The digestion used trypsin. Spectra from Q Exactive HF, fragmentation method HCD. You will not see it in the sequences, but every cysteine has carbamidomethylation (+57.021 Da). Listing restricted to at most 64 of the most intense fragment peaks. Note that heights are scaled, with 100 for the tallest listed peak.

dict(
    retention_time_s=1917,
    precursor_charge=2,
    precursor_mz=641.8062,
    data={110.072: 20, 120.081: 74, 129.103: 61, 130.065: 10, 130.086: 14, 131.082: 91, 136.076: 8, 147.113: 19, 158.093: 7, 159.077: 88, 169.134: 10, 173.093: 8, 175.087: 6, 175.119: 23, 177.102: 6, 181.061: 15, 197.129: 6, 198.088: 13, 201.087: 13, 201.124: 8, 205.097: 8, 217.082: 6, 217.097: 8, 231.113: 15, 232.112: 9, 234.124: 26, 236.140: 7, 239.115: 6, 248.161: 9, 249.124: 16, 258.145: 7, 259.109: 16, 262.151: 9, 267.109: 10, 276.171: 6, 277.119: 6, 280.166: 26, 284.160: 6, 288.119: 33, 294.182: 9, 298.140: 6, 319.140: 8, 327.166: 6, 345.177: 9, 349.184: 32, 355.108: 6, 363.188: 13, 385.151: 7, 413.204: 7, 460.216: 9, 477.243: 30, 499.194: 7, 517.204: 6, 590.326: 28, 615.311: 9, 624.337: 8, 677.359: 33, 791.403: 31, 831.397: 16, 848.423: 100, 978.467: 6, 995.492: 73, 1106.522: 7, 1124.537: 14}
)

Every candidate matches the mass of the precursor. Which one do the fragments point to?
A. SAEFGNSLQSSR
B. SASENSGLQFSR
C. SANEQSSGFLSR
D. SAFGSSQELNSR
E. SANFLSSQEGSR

The answer is A. Ion matches (b and y): 12 for A, 4 for B, 4 for C, 4 for D and 4 for E.

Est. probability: 0.99
Peak identities: 120.08 F immonium, 131.08 a2, 158.09 y1-17, 159.08 b2, 173.09 int AE-28, 175.12 y1, 177.10 int FG-28, 201.09 int AE, 201.12 int SL, 205.10 int FG, 249.12 int EF-28, 259.11 int EF-18, 262.15 y2, 277.12 int EF, 288.12 b3, 319.14 int FGN, 349.18 y3, 460.22 y4-17, 477.24 y4, 590.33 y5, 677.36 y6, 791.40 y7, 831.40 y8-17, 848.42 y8, 978.47 y9-17, 995.49 y9, 1106.52 y10-18, 1124.54 y10